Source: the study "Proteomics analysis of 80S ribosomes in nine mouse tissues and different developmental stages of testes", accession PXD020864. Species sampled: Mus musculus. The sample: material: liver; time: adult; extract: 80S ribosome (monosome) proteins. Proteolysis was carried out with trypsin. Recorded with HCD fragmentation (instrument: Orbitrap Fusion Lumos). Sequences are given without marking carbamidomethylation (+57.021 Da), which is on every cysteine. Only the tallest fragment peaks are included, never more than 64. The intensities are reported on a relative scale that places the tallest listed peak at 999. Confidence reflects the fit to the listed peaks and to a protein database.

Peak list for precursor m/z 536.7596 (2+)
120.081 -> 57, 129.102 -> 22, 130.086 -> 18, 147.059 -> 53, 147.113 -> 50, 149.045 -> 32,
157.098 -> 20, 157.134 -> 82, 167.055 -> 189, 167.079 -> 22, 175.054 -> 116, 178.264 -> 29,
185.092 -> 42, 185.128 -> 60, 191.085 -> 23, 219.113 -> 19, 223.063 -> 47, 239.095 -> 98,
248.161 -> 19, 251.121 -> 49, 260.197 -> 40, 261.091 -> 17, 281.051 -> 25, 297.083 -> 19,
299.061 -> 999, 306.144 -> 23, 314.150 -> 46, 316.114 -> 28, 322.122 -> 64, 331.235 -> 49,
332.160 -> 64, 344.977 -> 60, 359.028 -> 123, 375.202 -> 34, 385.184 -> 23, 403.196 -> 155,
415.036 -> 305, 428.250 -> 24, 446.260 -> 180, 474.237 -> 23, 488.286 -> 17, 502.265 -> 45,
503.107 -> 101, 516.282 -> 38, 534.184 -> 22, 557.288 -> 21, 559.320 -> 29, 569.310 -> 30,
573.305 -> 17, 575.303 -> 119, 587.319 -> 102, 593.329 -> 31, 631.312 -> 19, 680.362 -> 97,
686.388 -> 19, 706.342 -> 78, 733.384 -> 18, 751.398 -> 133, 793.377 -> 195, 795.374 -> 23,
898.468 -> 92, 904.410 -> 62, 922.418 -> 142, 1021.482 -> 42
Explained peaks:
446.260 → y4
751.398 → y7
175.054 → b1
680.362 → y6
898.468 → y8
322.122 → b2
120.081 → imm(F)
147.059 → a1
147.113 → y1
593.329 → y5
428.250 → y4-H2O
129.102 → y1-H2O
248.161 → y2
733.384 → y7-H2O
130.086 → y1-NH3
Proposed peptides:
  (+43.01)-MFASFPTTK	85%
  something else	15%
Calculated monoisotopic mass: 1071.5059 Da; Precursor mass error: -1.2 ppm; Stretches of unproven order: P6-T7